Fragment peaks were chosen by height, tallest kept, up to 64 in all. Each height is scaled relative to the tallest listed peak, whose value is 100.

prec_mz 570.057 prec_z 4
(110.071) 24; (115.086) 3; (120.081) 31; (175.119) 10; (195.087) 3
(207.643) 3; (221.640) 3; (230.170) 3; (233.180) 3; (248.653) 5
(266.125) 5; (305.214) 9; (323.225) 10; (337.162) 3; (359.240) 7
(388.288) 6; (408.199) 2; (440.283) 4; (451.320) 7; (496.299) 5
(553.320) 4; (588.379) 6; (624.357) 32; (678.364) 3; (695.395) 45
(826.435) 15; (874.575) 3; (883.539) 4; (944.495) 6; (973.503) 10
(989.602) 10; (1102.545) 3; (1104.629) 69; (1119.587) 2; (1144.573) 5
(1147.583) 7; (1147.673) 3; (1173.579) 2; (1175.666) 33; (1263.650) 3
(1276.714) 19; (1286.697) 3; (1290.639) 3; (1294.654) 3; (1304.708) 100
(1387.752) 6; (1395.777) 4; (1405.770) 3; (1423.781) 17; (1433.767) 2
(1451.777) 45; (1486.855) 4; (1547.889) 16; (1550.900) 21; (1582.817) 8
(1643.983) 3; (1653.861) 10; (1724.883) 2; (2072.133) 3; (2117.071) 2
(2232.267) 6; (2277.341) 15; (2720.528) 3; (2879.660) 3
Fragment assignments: 175.119: y1, 359.240: y3, 496.299: y4, 248.653: y4(2+), 553.320: y5, 624.357: y6, 695.395: y7, 826.435: y8, 973.503: y9, 1102.545: y10, 1173.579: y11, 221.640: b1(2+), 874.575: b2, 989.602: b3, 1104.629: b4, 1175.666: b5, 1304.708: b6, 1451.777: b7, 1582.817: b8, 1653.861: b9, 1724.883: b10, 678.364: y7-17, 1286.697: b6-18, 1433.767: b7-18, 1147.673: a5, 1276.714: a6, 1423.781: a7, 195.087: internal GH, 266.125: internal AGH, 337.162: internal AAGH, 110.071: imm H, 120.081: imm F, 305.214: intact tag
Candidate peptides:
#1 (tmtpro)-HK(tmtpro)DDAEFMAAGHALR, 99%
Mods: a TMTpro tag on the N-terminus and a TMTpro tag on K2 | Elemental formula: C87[13C]14H159N25[15N]4O28S | Explained intensity: 76% | Backbone bonds with an ion: 13 of 14 | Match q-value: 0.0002 | Source protein: Extracellular leucine-rich repeat and fibronectin type III domain containing 1 (Elfn1, D3ZZ44) | Location: 788-802 | Observed mass: 2276.199 Da

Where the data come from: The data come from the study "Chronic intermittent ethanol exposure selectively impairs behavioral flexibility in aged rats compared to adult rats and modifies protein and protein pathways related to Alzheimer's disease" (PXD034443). This sample is of Rattus norvegicus origin. Sample details: material: hippocampus; time: aged (70 weeks old at start); tmt mix: ethanol gavage and water gavage rats; fraction: 24. Cleaved with trypsin. Mass spectrometer: Q Exactive HF.